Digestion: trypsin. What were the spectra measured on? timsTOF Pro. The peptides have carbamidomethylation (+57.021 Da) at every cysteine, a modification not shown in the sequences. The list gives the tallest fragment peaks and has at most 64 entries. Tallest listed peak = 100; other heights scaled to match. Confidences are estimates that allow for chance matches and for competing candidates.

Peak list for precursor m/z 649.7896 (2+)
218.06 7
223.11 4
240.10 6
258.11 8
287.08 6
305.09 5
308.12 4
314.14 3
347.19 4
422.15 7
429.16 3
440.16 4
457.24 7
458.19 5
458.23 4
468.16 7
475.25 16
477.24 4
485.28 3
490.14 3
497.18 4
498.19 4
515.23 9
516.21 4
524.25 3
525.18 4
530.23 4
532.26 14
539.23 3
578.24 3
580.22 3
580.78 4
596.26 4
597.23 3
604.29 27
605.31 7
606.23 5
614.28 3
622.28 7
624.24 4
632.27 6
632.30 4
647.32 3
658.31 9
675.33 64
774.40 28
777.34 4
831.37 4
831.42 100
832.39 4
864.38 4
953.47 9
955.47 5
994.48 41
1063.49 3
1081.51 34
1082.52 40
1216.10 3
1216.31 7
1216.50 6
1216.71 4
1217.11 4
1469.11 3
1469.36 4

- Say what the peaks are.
    218.06 b2
  287.08 b3-H2O
  305.09 b3
  308.12 int SYG
  347.19 y3
  440.16 a4
  457.24 y4-H2O
  458.19 int AEQE
  458.23 y4-NH3
  468.16 b4
  475.25 y4
  497.18 a5
  525.18 b5
  532.26 y10-H2O^2
  604.29 y5
  606.23 b6-H2O
  624.24 b6
  658.31 y6-NH3
  675.33 y6
  774.40 y7
  831.42 y8
  994.48 y9
  1081.51 y10
  1082.52 y10 iso1

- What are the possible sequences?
  GCSYGVAEQEAK
Certainty: confident, 99%

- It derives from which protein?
  2-hydroxyacyl-CoA lyase (XAT740_LOCUS14372, A0A814IC99, Adineta ricciae), residues 231 to 242 (shared; other genes: 9).

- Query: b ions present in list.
  b2, b3, b4, b5 and b6.

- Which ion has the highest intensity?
  m/z 831.42 = y8; the last 8 residues (GVAEQEAK), charge 1+.

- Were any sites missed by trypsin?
  None present.